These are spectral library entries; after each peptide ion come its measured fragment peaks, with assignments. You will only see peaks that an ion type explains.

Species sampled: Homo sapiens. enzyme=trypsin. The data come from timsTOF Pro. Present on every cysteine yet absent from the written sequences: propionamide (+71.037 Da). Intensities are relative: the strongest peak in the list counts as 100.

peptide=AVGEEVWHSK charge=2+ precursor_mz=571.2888
moz:225.1000 | y:3 | ion:internal HS;
moz:234.1453 | y:4 | ion:y2;
moz:286.1539 | y:2 | ion:internal VW;
moz:296.1515 | y:2 | ion:internal WH-CO;
moz:316.1148 | y:12 | ion:internal GEE;
moz:324.1471 | y:10 | ion:internal WH;
moz:353.1953 | y:12 | ion:y3-H2O;
moz:371.2042 | y:32 | ion:y3;
moz:384.1958 | y:3 | ion:y6-H2O++;
moz:411.1765 | y:4 | ion:internal WHS;
moz:415.1843 | y:14 | ion:internal VGEE;
moz:423.2116 | y:4 | ion:internal VWH;
moz:448.7142 | y:5 | ion:y7-H2O++;
moz:477.2306 | y:2 | ion:y8-H2O++;
moz:486.2307 | y:11 | ion:y8++;
moz:510.2460 | y:4 | ion:internal VWHS;
moz:535.7652 | y:6 | ion:y9++;
moz:539.2739 | y:9 | ion:y4-H2O;
moz:540.2575 | y:7 | ion:y4-NH3;
moz:552.2552 | y:4 | ion:internal EVWH;
moz:557.2842 | y:45 | ion:y4;
moz:585.2872 | y:4 | ion:b6;
moz:638.3356 | y:2 | ion:y5-H2O;
moz:656.3507 | y:27 | ion:y5;
moz:767.3820 | y:12 | ion:y6-H2O;
moz:771.3642 | y:3 | ion:b7;
moz:785.3931 | y:37 | ion:y6;
moz:896.4235 | y:4 | ion:y7-H2O;
moz:908.4246 | y:2 | ion:b8;
moz:914.4352 | y:12 | ion:y7;
moz:953.4428 | y:19 | ion:y8-H2O;
moz:971.4556 | y:100 | ion:y8;
moz:1070.5302 | y:5 | ion:y9
Probability: 0.99

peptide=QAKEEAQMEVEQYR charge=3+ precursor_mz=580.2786
moz:338.1846 | y:8 | ion:y2;
moz:393.1924 | y:9 | ion:b7++;
moz:403.1941 | y:12 | ion:y6-H2O++;
moz:439.2275 | y:5 | ion:b4-H2O;
moz:449.2181 | y:11 | ion:y3-NH3;
moz:458.2268 | y:6 | ion:internal AKEE;
moz:466.2439 | y:28 | ion:y3;
moz:486.2227 | y:5 | ion:internal EVEQ;
moz:514.2327 | y:5 | ion:b9-H2O++;
moz:523.2352 | y:5 | ion:b9++;
moz:568.2742 | y:12 | ion:b5-H2O;
moz:569.2609 | y:22 | ion:b5-NH3;
moz:577.2722 | y:12 | ion:y9++;
moz:586.2814 | y:18 | ion:b5;
moz:595.2850 | y:95 | ion:y4;
moz:639.3121 | y:8 | ion:b6-H2O;
moz:640.2981 | y:20 | ion:b6-NH3;
moz:657.3197 | y:27 | ion:b6;
moz:676.3431 | y:8 | ion:y5-H2O;
moz:694.3536 | y:100 | ion:y5;
moz:768.3554 | y:43 | ion:b7-NH3;
moz:785.3840 | y:30 | ion:b7;
moz:805.3839 | y:15 | ion:y6-H2O;
moz:806.3682 | y:7 | ion:y6-NH3;
moz:823.3913 | y:96 | ion:y6;
moz:899.3909 | y:5 | ion:b8-NH3;
moz:954.4325 | y:45 | ion:y7;
moz:1045.4636 | y:8 | ion:b9;
moz:1065.4661 | y:6 | ion:y8-NH3;
moz:1082.4939 | y:4 | ion:y8
Probability: 0.99